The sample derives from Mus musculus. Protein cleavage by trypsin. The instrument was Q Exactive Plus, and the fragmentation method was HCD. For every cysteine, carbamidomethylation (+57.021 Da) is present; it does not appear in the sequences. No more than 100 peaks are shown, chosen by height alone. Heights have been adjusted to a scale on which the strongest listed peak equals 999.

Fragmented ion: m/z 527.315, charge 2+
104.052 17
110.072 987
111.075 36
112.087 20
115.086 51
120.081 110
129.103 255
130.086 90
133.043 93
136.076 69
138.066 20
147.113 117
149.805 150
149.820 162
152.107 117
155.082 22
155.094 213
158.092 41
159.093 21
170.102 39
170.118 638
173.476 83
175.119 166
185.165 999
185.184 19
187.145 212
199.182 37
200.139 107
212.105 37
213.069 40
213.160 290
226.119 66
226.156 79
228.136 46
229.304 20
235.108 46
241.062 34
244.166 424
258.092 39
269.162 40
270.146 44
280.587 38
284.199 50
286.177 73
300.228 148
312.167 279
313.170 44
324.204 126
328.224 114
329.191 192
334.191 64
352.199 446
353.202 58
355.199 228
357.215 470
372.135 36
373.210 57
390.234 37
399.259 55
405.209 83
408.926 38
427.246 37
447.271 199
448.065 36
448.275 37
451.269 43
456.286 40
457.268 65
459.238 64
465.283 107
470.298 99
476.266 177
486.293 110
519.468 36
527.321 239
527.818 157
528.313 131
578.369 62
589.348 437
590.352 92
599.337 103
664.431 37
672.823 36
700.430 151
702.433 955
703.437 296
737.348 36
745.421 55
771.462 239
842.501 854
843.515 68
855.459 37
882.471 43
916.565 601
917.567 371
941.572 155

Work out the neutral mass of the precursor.
Subtract 1.00728 from the m/z and multiply the result by 2: 1052.615 Da.

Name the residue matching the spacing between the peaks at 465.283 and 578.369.
The separation is 113.086, consistent with leucine or isoleucine (L/I) at residue mass 113.084.

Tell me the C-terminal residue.
Arginine (R)

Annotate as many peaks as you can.
imm. H 110.072
imm. H 13C 111.075
imm. R-NH3 112.087
imm. F 120.081
y1-NH3 158.092
y1 175.119
y3-NH3 312.167
y3-NH3 13C 313.170
a2 324.204
y3 329.191
b2-H2O 334.191
b2 352.199
b2 13C 353.202
b3-H2O 447.271
b3-H2O 13C 448.275
y4-NH3 459.238
b3 465.283
y4 476.266
b4 578.369
y5 589.348
y5 13C 590.352
y6 702.433
y6 13C 703.437
y7 916.565
y7 13C 917.567

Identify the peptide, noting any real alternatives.
HK(+86.04)ILFPGR, 0.90

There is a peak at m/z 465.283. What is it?
What appears at m/z 465.283 is b3, namely the first 3 residues (HKI), charge 1+.